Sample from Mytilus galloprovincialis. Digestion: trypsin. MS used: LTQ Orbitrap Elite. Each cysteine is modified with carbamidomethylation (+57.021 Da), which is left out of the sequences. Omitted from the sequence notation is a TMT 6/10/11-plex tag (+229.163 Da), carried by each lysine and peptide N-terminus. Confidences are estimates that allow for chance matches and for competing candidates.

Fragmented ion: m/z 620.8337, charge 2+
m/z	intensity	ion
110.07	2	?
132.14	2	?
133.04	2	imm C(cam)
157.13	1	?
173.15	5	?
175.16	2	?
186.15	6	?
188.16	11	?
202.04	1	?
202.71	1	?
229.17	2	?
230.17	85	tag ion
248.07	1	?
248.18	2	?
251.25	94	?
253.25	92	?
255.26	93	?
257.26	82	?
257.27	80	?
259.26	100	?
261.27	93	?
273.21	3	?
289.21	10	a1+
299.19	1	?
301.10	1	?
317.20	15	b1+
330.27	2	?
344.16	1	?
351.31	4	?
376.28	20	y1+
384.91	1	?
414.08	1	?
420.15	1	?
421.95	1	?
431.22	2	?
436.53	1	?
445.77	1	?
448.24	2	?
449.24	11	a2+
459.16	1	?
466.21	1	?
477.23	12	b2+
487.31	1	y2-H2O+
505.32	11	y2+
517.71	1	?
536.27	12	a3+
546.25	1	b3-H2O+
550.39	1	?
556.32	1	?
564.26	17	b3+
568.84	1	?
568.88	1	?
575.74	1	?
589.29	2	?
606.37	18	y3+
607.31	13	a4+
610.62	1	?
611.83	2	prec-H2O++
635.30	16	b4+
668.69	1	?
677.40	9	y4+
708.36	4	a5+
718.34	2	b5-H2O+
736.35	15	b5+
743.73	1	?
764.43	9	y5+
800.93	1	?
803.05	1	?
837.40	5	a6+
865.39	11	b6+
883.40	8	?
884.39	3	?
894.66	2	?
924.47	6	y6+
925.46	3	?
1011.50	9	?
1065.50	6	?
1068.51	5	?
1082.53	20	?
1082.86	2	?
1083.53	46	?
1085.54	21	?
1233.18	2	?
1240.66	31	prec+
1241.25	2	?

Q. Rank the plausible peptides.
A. SCSATEK
Probability: 99%

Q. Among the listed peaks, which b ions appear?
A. b1, b2, b3, b4, b5 and b6.

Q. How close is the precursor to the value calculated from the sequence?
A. The calculated m/z comes out at 620.8340, for an error of -0.5 ppm.

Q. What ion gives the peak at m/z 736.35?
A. The m/z 736.35 peak is b5+, meaning the first 5 residues (SCSAT), charge 1+.

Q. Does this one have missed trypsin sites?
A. Count: 0.